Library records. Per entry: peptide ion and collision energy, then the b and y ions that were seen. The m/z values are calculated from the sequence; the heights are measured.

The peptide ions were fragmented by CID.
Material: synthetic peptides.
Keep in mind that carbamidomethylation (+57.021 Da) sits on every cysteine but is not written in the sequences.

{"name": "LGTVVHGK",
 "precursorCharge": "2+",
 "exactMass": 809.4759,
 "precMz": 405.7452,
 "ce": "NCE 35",
 "msms": [[147.113,8,"y1"],[171.113,25,"b2"],[204.134,33,"y2"],[272.160,25,"b3"],[320.692,100,"y6²⁺"],[341.193,42,"y3"],[349.203,67,"y7²⁺"],[371.229,17,"b4"],[440.262,92,"y4"],[470.297,8,"b5"],[539.330,58,"y5"],[607.356,25,"b6"],[640.378,83,"y6"],[664.378,8,"b7"],[697.399,75,"y7"]]}

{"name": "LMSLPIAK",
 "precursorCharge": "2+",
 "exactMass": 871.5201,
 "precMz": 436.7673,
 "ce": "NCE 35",
 "msms": [[218.150,3,"y2"],[245.132,24,"b2"],[332.164,2,"b3"],[380.225,2,"y7²⁺"],[428.287,80,"y4"],[541.371,3,"y5"],[628.403,100,"y6"],[759.443,6,"y7"]]}

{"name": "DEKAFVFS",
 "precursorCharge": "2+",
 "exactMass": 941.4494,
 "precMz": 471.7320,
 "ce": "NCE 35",
 "msms": [[245.077,17,"b2"],[253.118,55,"y2"],[345.676,4,"b6²⁺"],[349.697,1,"y6²⁺"],[352.187,9,"y3"],[373.172,8,"b3"],[414.219,4,"y7²⁺"],[419.211,82,"b7²⁺"],[444.209,25,"b4"],[499.255,7,"y4"],[570.292,6,"y5"],[591.277,16,"b5"],[690.346,100,"b6"],[698.387,23,"y6"],[837.414,61,"b7"]]}

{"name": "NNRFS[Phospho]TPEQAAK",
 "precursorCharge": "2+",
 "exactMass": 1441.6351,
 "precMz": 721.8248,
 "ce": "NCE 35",
 "msms": [[218.150,2,"y2"],[289.187,4,"y3"],[385.194,6,"b3"],[400.658,3,"b6²⁺"],[417.246,6,"y4"],[449.184,1,"b7²⁺"],[513.706,1,"b8²⁺"],[532.263,10,"b4"],[546.288,2,"y5"],[577.735,2,"b9²⁺"],[607.782,12,"y10²⁺"],[613.253,4,"b10²⁺"],[643.341,29,"y6"],[648.772,3,"b11²⁺"],[664.803,100,"y11²⁺"],[699.261,21,"b5"],[744.389,21,"y7"],[800.309,3,"b6"],[897.361,2,"b7"],[911.387,7,"y8"],[1026.404,3,"b8"],[1058.455,1,"y9"],[1154.463,3,"b9"],[1225.500,4,"b10"],[1296.537,7,"b11"]]}

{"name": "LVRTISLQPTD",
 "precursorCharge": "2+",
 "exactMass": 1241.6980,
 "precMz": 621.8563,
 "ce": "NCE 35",
 "msms": [[235.092,4,"y2"],[332.145,49,"y3"],[369.261,2,"b3"],[392.258,1,"b7²⁺"],[456.287,4,"b8²⁺"],[460.204,10,"y4"],[470.309,1,"b4"],[504.814,3,"b9²⁺"],[515.780,2,"y9²⁺"],[555.338,10,"b10²⁺"],[565.314,6,"y10²⁺"],[573.288,2,"y5"],[583.393,11,"b5"],[660.320,7,"y6"],[670.425,2,"b6"],[783.509,20,"b7"],[874.452,3,"y8"],[911.567,100,"b8"],[1030.553,2,"y9"]]}

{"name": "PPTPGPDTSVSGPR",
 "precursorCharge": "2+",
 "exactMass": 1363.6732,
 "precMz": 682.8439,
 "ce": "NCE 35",
 "msms": [[195.113,1,"b2"],[296.160,20,"b3"],[329.193,2,"y3"],[416.225,6,"y4"],[450.235,3,"b5"],[458.230,8,"y9²⁺"],[486.741,4,"y10²⁺"],[515.294,4,"y5"],[535.267,80,"y11²⁺"],[585.791,29,"y12²⁺"],[602.326,6,"y6"],[634.318,10,"y13²⁺"],[662.314,30,"b7"],[703.373,45,"y7"],[818.400,3,"y8"],[915.453,19,"y9"],[949.463,4,"b10"],[972.474,17,"y10"],[1036.495,3,"b11"],[1069.527,100,"y11"],[1093.516,2,"b12"],[1170.575,13,"y12"],[1267.628,5,"y13"]]}

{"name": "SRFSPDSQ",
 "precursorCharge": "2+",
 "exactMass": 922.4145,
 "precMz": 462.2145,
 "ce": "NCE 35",
 "msms": [[147.076,17,"y1"],[234.108,23,"y2"],[244.140,13,"b2"],[288.150,2,"b5²⁺"],[345.664,2,"b6²⁺"],[349.135,3,"y3"],[389.180,11,"b7²⁺"],[391.209,8,"b3"],[418.698,5,"y7²⁺"],[446.188,65,"y4"],[478.241,100,"b4"],[533.220,8,"y5"],[680.289,15,"y6"],[690.321,40,"b6"],[777.353,60,"b7"]]}

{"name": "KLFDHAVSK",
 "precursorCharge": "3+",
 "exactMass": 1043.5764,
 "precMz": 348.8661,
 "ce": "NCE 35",
 "msms": [[147.113,9,"y1"],[234.145,13,"y2"],[271.158,52,"y5²⁺"],[321.174,43,"b5²⁺"],[328.672,13,"y6²⁺"],[333.213,26,"y3"],[356.692,4,"b6²⁺"],[402.206,65,"y7²⁺"],[404.250,52,"y4"],[406.227,9,"b7²⁺"],[449.743,39,"b8²⁺"],[458.748,100,"y8²⁺"],[504.282,13,"b4"],[656.336,22,"y6"]]}

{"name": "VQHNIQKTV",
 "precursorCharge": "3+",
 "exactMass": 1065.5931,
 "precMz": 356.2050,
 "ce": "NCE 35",
 "msms": [[118.086,2,"y1"],[183.100,2,"b3²⁺"],[219.134,3,"y2"],[228.134,4,"b2"],[238.147,2,"y4²⁺"],[240.122,6,"b4²⁺"],[294.689,9,"y5²⁺"],[296.664,8,"b5²⁺"],[347.229,16,"y3"],[365.193,5,"b3"],[420.240,14,"y7²⁺"],[424.741,3,"b7²⁺"],[475.287,100,"y4"],[479.236,7,"b4"],[484.270,48,"y8²⁺"],[588.372,2,"y5"],[592.320,2,"b5"],[702.414,1,"y6"],[720.379,1,"b6"]]}